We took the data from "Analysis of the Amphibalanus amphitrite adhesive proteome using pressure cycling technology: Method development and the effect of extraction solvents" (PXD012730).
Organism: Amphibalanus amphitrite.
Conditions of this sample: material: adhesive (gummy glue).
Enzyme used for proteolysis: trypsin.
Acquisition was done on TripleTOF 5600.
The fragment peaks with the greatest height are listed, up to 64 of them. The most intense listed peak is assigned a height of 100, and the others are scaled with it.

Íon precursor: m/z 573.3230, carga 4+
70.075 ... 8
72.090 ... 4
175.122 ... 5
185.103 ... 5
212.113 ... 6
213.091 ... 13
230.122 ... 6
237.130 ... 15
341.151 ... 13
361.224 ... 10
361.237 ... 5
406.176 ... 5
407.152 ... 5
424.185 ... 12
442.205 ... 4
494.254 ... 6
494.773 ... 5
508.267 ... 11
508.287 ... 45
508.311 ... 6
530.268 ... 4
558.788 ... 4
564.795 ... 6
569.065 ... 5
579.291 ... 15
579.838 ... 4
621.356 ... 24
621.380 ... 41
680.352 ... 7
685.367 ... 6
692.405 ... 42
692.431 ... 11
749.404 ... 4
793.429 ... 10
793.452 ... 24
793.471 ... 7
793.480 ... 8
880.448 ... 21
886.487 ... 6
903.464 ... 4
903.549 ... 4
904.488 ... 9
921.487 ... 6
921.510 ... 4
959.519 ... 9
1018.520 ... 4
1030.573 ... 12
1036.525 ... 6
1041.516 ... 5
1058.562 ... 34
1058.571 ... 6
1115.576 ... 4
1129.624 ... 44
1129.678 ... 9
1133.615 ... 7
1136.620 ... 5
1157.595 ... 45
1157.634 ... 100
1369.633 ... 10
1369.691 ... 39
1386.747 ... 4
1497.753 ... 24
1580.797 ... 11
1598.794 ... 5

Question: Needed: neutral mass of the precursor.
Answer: Applying (m/z − 1.00728) × 4 yields 2289.263 Da.

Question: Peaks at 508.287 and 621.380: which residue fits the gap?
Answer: Subtraction gives 113.093, which matches the residue mass of leucine or isoleucine (L/I) (113.084).

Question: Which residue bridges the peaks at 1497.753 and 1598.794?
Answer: The interval measures 101.041 and matches threonine (T), residue mass 101.048.

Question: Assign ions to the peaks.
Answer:
  175.122 y1 +R
  361.224 y3 +SV
  508.287 y4 +F
  621.380 y5 +L
  692.405 y6 +A
  793.452 y7 +T
  921.510 y8 +Q
  1036.525 y9 +D
  1133.615 y10 +P
  494.254 b9++
  1058.562 b10 +A
  1157.634 b11 +V
  579.291 b11++
  1369.691 b13 +PD
  685.367 b13++
  1497.753 b14 +Q
  749.404 b14++
  1598.794 b15 +T
  904.488 y8-NH3
  1018.520 y9-H2O
  1115.576 y10-H2O
  558.788 y10-NH3++
  1041.516 b10-NH3
  1580.797 b15-H2O
  1129.624 a11
  569.065 precursor-NH3++++
  341.151 internal PDQ

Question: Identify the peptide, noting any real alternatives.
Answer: SRRPGQFSAAVPDQTALFSVR
Estimated confidence: 0.99